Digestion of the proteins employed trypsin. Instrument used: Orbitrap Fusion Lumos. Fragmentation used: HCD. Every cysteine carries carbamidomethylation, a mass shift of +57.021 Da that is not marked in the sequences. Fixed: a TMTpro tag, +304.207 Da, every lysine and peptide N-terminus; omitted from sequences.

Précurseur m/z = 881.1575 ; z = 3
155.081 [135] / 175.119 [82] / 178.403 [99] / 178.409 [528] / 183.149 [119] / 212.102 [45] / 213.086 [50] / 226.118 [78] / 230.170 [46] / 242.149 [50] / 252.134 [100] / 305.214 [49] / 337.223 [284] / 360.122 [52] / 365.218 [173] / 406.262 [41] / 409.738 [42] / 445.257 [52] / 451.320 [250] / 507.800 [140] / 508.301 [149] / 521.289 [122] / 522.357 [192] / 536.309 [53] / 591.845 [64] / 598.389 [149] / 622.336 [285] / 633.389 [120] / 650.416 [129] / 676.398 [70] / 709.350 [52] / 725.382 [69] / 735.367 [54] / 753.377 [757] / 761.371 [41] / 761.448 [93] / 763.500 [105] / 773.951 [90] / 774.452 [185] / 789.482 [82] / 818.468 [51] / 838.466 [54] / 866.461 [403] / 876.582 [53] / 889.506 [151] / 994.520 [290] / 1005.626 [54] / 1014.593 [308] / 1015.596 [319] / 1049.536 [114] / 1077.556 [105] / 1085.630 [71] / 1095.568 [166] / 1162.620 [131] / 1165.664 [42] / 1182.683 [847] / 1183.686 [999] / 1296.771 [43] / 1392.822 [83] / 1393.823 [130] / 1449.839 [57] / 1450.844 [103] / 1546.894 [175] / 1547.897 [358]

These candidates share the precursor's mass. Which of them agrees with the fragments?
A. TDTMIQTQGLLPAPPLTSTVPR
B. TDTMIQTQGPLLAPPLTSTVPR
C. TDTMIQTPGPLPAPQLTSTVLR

TDTMIQTPGPLPAPQLTSTVLR, listed as C.

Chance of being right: 99%
Matched peaks:
- 175.119: y(1)
- 676.398: y(6)
- 789.482: y(7)
- 1014.593: y(9)
- 507.800: y(9)++
- 1085.630: y(10)
- 1182.683: y(11)
- 591.845: y(11)++
- 1392.822: y(13)
- 1449.839: y(14)
- 1546.894: y(15)
- 773.951: y(15)++
- 406.262: b(1)
- 521.289: b(2)
- 622.336: b(3)
- 753.377: b(4)
- 866.461: b(5)
- 994.520: b(6)
- 1095.568: b(7)
- 1165.664: y(11)-NH3
- 735.367: b(4)-H2O
- 1077.556: b(7)-H2O
- 725.382: a(4)
- 838.466: a(5)
- 155.081: internal PG
- 226.118: internal PQ
- 242.149: internal IQ
- 252.134: internal PGP
- 365.218: internal PGPL
- 305.214: intact tag
- 508.301: y(9)++ 13C
- 1015.596: y(9) 13C
- 1183.686: y(11) 13C
- 1393.823: y(13) 13C